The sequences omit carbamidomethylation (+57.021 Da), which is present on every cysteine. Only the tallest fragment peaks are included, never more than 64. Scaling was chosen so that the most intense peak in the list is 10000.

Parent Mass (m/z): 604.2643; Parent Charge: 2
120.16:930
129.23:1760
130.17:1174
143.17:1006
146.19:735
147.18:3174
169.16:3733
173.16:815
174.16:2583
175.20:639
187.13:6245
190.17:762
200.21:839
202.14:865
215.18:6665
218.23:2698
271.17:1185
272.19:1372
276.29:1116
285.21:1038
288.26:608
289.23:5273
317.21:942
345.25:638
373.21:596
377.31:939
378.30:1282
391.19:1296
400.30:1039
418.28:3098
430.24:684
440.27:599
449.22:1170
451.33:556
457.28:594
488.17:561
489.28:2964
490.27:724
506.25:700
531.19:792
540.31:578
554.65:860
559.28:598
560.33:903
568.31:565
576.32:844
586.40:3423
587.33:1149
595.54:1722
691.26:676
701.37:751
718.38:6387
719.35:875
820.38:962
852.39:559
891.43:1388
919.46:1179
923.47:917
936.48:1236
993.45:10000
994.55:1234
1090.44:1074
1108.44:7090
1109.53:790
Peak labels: [(147.18, "y1 +K"), (218.23, "y2 +A"), (289.23, "y3 +A"), (418.28, "y4 +E"), (489.28, "y5 +A"), (718.38, "y7 +DN"), (936.48, "y8 +W(diox)"), (993.45, "y9 +G"), (1108.44, "y10 +D"), (215.18, "b2 +VD"), (272.19, "b3 +G"), (490.27, "b4 +W(diox)"), (719.35, "b6 +DN"), (129.23, "y1-H2O"), (200.21, "y2-H2O"), (271.17, "y3-H2O"), (400.30, "y4-H2O"), (187.13, "a2"), (691.26, "a6"), (891.43, "a8"), (919.46, "b8 or y8-NH3"), (595.54, "precursor-H2O++"), (994.55, "y9 isotope"), (1109.53, "y10 isotope")]
Sequences that fit:
1. VDGW(diox)DNAEAAK | high, 90%
PTMs: dioxidation on W4 | Chemical formula: C50H74N14O21 | Explained intensity: 63% | Bonds covered: 9 of 10 | Residues the ladder does not order: D5-N6

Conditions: Species sampled: Salmonella phage SPN3US. Proteolysis: trypsin. Instrument: Orbitrap Fusion Lumos. The fragment scans are low resolution (about ±0.5 m/z).